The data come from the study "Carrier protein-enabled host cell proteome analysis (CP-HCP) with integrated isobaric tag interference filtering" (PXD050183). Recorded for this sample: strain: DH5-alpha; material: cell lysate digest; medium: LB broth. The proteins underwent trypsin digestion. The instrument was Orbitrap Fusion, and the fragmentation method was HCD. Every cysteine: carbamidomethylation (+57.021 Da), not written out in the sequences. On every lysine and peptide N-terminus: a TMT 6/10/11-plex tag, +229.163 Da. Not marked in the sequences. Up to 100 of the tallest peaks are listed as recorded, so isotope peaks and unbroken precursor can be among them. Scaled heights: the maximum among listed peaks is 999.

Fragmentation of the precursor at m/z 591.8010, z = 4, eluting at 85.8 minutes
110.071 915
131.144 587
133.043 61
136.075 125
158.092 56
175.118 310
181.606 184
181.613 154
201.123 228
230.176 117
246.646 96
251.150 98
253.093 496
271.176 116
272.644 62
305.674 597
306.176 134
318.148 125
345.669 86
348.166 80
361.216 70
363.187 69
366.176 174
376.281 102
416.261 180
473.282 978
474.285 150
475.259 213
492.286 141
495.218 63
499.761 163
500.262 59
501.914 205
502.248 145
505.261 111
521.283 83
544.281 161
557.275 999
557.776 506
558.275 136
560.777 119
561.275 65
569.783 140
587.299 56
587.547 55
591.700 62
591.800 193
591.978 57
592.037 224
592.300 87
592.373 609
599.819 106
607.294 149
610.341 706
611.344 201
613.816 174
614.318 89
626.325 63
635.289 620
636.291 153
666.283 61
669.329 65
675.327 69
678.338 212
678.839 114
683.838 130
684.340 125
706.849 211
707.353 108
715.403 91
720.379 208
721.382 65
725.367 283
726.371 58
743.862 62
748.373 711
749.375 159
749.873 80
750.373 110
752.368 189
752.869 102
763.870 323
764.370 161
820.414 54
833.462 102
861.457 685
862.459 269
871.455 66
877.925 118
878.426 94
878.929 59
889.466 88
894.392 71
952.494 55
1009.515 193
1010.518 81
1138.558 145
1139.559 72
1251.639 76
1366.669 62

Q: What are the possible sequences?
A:
* MNCLLHDIEGNLDHGGAIR (prob. 0.99)

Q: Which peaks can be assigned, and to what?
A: imm(H) 110.071; reporter ion 131.144; imm(C(cam)) 133.043; y1-NH3 158.092; y1 175.118; int LH 251.150; int HD 253.093; y2-NH3 271.176; y6++ 305.674; y6++ isotope 306.176; y7++ 363.187; int LHD 366.176; y4 416.261; y5 473.282; y5 isotope 474.285; b2 475.259; int HDIE 495.218; b6++ 499.761; b6++ isotope 500.262; y14+++ 501.914; y14+++ isotope 502.248; y10++ 505.261; b7++ 557.275; b7++ isotope 557.776; b7++ 2nd isotope 558.275; y11-H2O++ 560.777; y11-H2O++ isotope 561.275; y11++ 569.783; precursor-H2O++++ 587.299; precursor-NH3++++ 587.547; precursor++++ 591.800; a3 607.294; y6 610.341; y6 isotope 611.344; b8++ 613.816; b8++ isotope 614.318; y12++ 626.325; b3 635.289; b3 isotope 636.291; y13-NH3++ 675.327; b9++ 678.338; b9++ isotope 678.839; y13++ 683.838; y13++ isotope 684.340; b10++ 706.849; b10++ isotope 707.353; y7 725.367; y7 isotope 726.371; y14-NH3++ 743.862; b4 748.373; b4 isotope 749.375; b4 2nd isotope 750.373; y14++ 752.368; y14++ isotope 752.869; b11++ 763.870; b11++ isotope 764.370; b12++ 820.414; a5 833.462; b5 861.457; b5 isotope 862.459; b13++ 877.925; b13++ isotope 878.426; b13++ 2nd isotope 878.929; y9 952.494; y10 1009.515; y10 isotope 1010.518; y11 1138.558; y11 isotope 1139.559; y12 1251.639; y13 1366.669

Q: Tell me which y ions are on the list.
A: y1, y4, y5, y6, y7, y9, y10, y11, y12, y13 and y14.

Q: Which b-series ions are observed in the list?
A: b2, b3, b4, b5, b6, b7, b8, b9, b10, b11, b12 and b13.

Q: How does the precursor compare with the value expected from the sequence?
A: Since the calculated m/z is 591.7992, the error works out to +3.0 ppm.